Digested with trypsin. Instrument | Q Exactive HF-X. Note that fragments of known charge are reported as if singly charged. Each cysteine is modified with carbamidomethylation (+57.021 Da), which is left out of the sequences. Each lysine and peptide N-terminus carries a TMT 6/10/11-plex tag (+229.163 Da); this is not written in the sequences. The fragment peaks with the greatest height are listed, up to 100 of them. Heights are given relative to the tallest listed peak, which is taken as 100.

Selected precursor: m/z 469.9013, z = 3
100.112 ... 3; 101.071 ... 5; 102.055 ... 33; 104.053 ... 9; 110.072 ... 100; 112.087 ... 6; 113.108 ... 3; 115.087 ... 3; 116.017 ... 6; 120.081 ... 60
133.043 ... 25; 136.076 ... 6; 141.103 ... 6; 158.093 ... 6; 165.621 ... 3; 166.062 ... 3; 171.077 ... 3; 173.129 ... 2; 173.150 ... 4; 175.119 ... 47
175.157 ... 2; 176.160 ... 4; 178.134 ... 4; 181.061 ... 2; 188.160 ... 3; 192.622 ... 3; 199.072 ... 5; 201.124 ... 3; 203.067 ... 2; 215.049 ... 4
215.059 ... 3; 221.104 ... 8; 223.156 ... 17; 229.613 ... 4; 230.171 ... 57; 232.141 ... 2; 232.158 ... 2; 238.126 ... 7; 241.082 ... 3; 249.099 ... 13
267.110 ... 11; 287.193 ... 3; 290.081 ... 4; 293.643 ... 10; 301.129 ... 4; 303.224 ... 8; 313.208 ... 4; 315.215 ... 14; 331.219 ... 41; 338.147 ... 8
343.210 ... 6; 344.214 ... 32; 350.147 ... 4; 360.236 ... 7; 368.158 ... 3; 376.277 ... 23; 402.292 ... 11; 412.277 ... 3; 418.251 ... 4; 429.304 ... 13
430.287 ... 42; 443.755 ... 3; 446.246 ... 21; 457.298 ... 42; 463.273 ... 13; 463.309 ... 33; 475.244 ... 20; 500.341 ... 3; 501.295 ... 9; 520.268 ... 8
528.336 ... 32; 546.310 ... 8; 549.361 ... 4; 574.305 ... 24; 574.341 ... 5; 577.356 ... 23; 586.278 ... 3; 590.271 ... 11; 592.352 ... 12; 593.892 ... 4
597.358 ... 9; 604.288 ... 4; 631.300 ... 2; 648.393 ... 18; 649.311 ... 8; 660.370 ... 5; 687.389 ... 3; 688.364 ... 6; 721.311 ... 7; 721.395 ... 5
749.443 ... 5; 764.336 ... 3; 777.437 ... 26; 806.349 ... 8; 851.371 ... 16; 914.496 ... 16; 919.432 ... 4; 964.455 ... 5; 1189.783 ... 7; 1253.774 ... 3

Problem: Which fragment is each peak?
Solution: 101.071 -> imm Q | 102.055 -> imm E | 104.053 -> imm M | 110.072 -> imm H | 112.087 -> imm R-NH3 | 136.076 -> imm Y | 158.093 -> y1-NH3 | 175.119 -> y1 | 229.613 -> y3-NH3++ | 230.171 -> intact tag | 238.126 -> y3++ | 418.251 -> a2 | 446.246 -> b2 | 475.244 -> y3 | 546.310 -> a3 | 574.305 -> b3 | 590.271 -> y4 | 687.389 -> b4 | 721.311 -> y5

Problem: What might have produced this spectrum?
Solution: SEQLMDYHR (confidence 98%)

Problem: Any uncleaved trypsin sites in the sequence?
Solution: Zero.

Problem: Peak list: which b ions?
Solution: b2, b3 and b4.